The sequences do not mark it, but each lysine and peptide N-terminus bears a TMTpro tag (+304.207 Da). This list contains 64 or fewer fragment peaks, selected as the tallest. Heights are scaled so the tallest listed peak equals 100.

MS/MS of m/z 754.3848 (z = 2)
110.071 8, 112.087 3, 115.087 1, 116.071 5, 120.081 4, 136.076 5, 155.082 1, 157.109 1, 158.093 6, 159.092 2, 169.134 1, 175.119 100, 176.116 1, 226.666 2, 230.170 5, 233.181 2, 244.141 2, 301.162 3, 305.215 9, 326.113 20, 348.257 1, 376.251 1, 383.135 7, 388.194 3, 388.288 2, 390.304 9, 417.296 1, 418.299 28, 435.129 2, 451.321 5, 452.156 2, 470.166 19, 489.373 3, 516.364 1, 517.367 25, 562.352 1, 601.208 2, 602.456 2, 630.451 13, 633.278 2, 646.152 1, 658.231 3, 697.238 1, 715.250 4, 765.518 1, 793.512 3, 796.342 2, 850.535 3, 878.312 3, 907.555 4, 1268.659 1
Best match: LVIYGGMSGC(triox)R
Confidence: 90%
Mods: trioxidation on C10; Molecular formula: C57[13C]7H107N15[15N]2O20S2; Calculated mass: 1506.7495 Da; Error: +3.7 ppm; Explained intensity: 82%; Cleavages seen: 10 of 10; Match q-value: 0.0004; Order not fixed by the main ion series: none
Identified fragments: y1 175.119 | b1 418.299 | b2 517.367 | y2 326.113 | y4 470.166 | b3 630.451 | a1 390.304 | whole tag 305.215 | y3 383.135 | y1-NH3 158.093 | immonium Y 136.076 | y7 715.250 | b6 907.555 | a2 489.373 | y8 878.312 | immonium R-NH3 112.087 | b4 793.512 | b5 850.535 | y6 658.231 | y5 601.208 | a3 602.456 | y4-H2O 452.156 | y7-H2O 697.238 | a4 765.518 | y1-H2O 157.109

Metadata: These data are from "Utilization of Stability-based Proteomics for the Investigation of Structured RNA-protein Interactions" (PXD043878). The sample was obtained from Homo sapiens. The sample: strain: LNCaP; material: nuclear lysate. Proteins were cut into peptides with trypsin. Mass spectrometer: Orbitrap Exploris 480. Fragmentation method: HCD.